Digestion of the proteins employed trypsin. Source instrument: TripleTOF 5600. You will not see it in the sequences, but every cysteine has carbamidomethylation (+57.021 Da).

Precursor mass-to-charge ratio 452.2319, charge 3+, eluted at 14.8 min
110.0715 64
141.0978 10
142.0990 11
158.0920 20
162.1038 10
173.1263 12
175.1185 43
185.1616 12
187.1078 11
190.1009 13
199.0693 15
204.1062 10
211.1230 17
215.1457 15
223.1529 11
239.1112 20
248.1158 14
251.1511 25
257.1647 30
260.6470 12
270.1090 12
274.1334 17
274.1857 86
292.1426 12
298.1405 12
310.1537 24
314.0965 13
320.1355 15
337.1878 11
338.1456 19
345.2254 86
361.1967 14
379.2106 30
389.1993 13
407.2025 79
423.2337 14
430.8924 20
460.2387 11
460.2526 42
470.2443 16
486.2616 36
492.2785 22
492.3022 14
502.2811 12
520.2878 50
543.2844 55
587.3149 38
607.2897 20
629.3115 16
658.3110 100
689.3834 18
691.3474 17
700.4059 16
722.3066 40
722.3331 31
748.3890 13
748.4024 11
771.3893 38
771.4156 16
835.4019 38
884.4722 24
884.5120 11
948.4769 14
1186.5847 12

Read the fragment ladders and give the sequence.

With m/z 452.2319 and charge 3+, the precursor has a neutral mass of 1353.674 Da.

Reading from the C-terminal end, the y series starts at water plus a proton (19.018):
y1 175.1185: +156.1007 = R
y2 274.1857: +99.0672 = V
y3 345.2254: +71.0397 = A
y4 460.2526: +115.0272 = D
y5 607.2897: +147.0371 = M(+15.99)
y6 722.3066: +115.0169 = D
y7 835.4019: +113.0953 = L/I
y8 948.4769: +113.0750 = L/I
y10 1186.5847: +238.1078 = a mass that would fit H + T
Whole peptide (MH+) minus the last y ion: 168.10 = a mass that would fit A + P

The b series is read from the N-terminus and starts from a proton (1.007):
b? 407.2025: +406.1952 = an unassigned stretch
b? 520.2878: +113.0853 = L/I
b? 748.4024: +228.1146 = a mass that would fit D + L/I, or E + V

Combined: {168.10}{238.1078}LLDM[Oxidation]DAVR. These steps give only the mass of each gap. Any L could be I.

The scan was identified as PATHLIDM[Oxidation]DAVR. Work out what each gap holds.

PA accounts for the 168.10 gap (calc. 168.090).
TH accounts for the 238.1078 gap (calc. 238.107).
Peptide mass: 1353.671 Da (calculated).

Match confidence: very high
Assignments: 175.1185 [y1], 274.1857 [y2], 345.2254 [y3], 460.2526 [y4], 607.2897 [y5], 722.3066 [y6], 835.4019 [y7], 948.4769 [y8], 543.2844 [y9++], 1186.5847 [y10], 629.3115 [y11++], 407.2025 [b4], 204.1062 [b4++], 520.2878 [b5], 260.6470 [b5++], 748.4024 [b7], 158.0920 [y1-NH3], 257.1647 [y2-NH3], 658.3110 [y6-CH4SO], 771.3893 [y7-CH4SO], 884.4722 [y8-CH4SO], 389.1993 [b4-H2O], 502.2811 [b5-H2O], 141.0978 [a2], 379.2106 [a4], 430.8924 [precursor-CH4SO+++], 211.1230 [int(TH-CO)], 223.1529 [int(HL-CO)], 239.1112 [int(TH)], 251.1511 [int(HL)], 292.1426 [int(ATH-H2O)], 310.1537 [int(ATH)], 423.2337 [int(ATHL)], 110.0715 [imm. H]